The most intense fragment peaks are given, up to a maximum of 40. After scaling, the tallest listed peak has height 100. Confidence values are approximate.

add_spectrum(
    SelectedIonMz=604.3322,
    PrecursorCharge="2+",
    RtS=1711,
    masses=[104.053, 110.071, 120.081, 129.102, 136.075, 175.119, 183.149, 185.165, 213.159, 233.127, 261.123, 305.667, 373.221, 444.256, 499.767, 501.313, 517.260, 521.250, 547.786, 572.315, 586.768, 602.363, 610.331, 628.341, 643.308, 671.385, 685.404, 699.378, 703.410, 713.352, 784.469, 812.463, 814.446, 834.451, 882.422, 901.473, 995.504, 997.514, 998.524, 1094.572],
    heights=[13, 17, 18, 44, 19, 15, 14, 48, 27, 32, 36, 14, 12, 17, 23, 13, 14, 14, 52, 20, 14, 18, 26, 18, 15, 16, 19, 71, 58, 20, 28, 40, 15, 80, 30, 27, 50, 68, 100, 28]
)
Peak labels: y8 = 834.451, y9 = 997.514, y7 = 703.410, y10^2 = 547.786, y10 = 1094.572, imm(Y) = 136.075, y7-H2O = 685.404, y6 = 602.363, y1 = 175.119, a2 = 183.149, y5 = 501.313, imm(M) = 104.053
Match: IPYMTTIAAAR (99%)
Precursor mass error: +5.6 ppm; Bond coverage: 7 of 10; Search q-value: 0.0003; Measured neutral mass: 1206.650 Da; Order taken from the database: I7-A10

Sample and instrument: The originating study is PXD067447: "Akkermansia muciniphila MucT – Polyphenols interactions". The sample under study is from Akkermansia muciniphila ATCC BAA-835. Conditions of this sample: strain: MucT (ATCC BAA-835); material: cells; medium: basal medium; treatment: vehicle control; time: 12 h. Proteins were cut into peptides with trypsin. Note that the data were acquired on Orbitrap Exploris 480 with HCD fragmentation.